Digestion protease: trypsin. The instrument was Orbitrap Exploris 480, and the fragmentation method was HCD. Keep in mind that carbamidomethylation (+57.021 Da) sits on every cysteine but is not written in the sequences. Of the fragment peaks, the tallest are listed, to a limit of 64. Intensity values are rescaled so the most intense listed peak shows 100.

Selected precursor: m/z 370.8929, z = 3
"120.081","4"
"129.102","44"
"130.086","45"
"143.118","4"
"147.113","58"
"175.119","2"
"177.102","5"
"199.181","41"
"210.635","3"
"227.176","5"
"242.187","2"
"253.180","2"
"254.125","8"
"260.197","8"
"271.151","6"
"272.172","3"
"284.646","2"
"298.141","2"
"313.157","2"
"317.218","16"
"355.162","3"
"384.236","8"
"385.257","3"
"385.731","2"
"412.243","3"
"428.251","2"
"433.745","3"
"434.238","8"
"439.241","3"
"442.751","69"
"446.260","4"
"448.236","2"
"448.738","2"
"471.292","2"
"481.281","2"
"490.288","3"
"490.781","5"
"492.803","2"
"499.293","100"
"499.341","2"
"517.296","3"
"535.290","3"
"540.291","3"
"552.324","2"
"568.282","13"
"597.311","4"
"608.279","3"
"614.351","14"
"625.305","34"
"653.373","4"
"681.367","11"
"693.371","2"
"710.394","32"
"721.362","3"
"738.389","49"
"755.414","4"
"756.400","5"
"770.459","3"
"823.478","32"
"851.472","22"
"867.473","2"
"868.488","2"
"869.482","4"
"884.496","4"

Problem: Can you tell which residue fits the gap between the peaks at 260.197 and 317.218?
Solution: The match is glycine (G): gap 57.021, residue mass 57.021.

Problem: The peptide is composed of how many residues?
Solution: The peptide is 10 residues long.

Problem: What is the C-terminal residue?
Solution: Lysine (K).

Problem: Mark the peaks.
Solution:
m/z 147.113: y1 +K
m/z 260.197: y2 +L
m/z 317.218: y3 +G
m/z 446.260: y4 +E
m/z 517.296: y5 +A
m/z 614.351: y6 +P
m/z 770.459: y7 +R
m/z 385.731: y7++
m/z 884.496: y8 +N
m/z 442.751: y8++
m/z 499.293: y9++ +L
m/z 227.176: b2 +LL
m/z 851.472: b8
m/z 129.102: y1-H2O
m/z 130.086: y1-NH3
m/z 242.187: y2-H2O
m/z 428.251: y4-H2O
m/z 867.473: y8-NH3
m/z 433.745: y8-H2O++
m/z 434.238: y8-NH3++
m/z 490.288: y9-H2O++
m/z 490.781: y9-NH3++
m/z 199.181: a2
m/z 823.478: a8
m/z 271.151: internal NR
m/z 298.141: internal PAE
m/z 355.162: internal PAEG
m/z 384.236: internal LNR
m/z 439.241: internal NRPA

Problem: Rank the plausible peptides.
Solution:
  LLNRPAEGLK (near certain)

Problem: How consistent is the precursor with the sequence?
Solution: The calculated value is m/z 370.8925, and the resulting error is +1.1 ppm.